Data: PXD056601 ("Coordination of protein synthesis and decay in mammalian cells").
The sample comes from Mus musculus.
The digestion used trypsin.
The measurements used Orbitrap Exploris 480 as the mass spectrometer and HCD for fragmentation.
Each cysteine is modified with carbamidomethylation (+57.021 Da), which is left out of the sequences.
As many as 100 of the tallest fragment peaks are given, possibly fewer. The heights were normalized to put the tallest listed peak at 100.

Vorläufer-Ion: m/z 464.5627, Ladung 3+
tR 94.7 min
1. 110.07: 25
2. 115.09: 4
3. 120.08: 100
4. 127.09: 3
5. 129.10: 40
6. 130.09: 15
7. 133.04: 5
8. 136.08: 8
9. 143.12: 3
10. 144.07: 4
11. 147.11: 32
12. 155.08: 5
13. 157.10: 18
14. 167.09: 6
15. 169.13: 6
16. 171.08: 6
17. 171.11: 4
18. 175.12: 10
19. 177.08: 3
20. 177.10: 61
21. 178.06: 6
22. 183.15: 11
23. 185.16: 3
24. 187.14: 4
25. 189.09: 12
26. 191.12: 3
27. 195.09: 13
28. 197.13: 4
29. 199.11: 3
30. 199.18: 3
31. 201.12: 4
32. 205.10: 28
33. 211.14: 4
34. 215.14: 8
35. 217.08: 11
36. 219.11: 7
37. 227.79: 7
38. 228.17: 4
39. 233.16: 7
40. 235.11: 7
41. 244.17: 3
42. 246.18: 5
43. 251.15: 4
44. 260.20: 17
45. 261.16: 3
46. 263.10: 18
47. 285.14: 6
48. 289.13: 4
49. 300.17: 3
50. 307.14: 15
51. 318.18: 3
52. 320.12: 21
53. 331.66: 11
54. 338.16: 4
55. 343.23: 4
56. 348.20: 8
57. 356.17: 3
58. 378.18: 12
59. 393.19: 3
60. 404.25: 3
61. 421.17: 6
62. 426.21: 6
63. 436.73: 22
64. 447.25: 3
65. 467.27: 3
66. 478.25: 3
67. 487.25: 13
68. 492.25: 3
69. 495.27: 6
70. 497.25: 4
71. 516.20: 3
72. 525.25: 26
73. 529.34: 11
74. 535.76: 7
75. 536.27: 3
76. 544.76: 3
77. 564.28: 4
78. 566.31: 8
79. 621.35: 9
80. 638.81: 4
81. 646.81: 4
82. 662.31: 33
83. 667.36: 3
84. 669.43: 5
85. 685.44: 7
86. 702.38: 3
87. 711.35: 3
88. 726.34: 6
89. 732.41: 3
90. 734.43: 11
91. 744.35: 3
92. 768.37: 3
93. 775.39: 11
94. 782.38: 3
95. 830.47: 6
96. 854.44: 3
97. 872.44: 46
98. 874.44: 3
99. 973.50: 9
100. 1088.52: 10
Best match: VGFDTPLHFACK, probability 99%
Chemical formula: C64H94N16O17S; Monoisotopic mass: 1390.6704 Da; Precursor mass error: -2.9 ppm; Matched intensity: 70%; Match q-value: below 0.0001; From protein: Ankyrin repeat and LEM domain-containing protein 2 (Ankle2, Q6P1H6); Protein's organism: Mus musculus; Neutral mass: 1390.666 Da; Residues whose order the peaks leave open: none
Peak annotations: {"y1+": 147.11, "y2+": 307.14, "y3+": 378.18, "y4+": 525.25, "y5+": 662.31, "y5++": 331.66, "y6+": 775.39, "y7+": 872.44, "y7++": 436.73, "y8+": 973.50, "y8++": 487.25, "y9+": 1088.52, "y9++": 544.76, "y11++": 646.81, "b2+": 157.10, "y1-NH3+": 130.09, "y2-H2O+": 289.13, "y8-H2O++": 478.25, "y9-H2O++": 535.76, "a2+": 129.10, "int. TP-CO": 171.11, "int. GF-CO": 177.10, "int. PL-CO": 183.15, "int. FA-CO": 191.12, "int. TP": 199.11, "int. GF": 205.10, "int. PL": 211.14, "int. FA": 219.11, "int. FD-CO": 235.11, "int. LH": 251.15, "int. FD": 263.10, "int. HF": 285.14, "int. GFD": 320.12, "int. PLH": 348.20, "int. HFA": 356.17, "int. GFDT": 421.17, "int. PLHF": 495.27, "int. HFAC": 516.20, "int. PLHFA": 566.31, "int. PLHFAC": 726.34, "H immonium": 110.07, "F immonium": 120.08, "C(cam) immonium": 133.04}